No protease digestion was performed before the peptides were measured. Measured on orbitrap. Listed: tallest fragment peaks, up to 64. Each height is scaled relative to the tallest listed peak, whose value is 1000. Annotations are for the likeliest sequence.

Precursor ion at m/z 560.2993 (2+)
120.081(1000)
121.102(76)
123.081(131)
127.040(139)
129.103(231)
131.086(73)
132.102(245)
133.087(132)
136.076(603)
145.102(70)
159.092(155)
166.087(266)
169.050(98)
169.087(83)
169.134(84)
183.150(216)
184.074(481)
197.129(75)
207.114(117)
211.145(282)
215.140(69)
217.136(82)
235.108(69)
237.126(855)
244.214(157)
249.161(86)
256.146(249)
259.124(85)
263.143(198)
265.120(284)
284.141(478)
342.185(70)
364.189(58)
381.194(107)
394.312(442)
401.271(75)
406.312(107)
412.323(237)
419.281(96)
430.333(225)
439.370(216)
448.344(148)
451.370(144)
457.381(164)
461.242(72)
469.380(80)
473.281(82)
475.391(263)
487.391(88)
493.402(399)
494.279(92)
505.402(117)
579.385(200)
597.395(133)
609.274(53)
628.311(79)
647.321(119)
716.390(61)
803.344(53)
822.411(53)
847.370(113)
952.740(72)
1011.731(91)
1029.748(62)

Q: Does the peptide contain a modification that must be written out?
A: Negative.

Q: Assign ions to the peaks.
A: {"132.102": "y1", "263.143": "y2", "473.281": "y4", "265.120": "b2", "364.189": "b3", "461.242": "b4", "647.321": "b5", "237.126": "a2", "342.185": "internal PLM", "381.194": "internal PWP", "494.279": "internal PWPL", "136.076": "Y immonium", "159.092": "W immonium"}

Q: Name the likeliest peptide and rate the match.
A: TYVPWPLML
Probability: 99%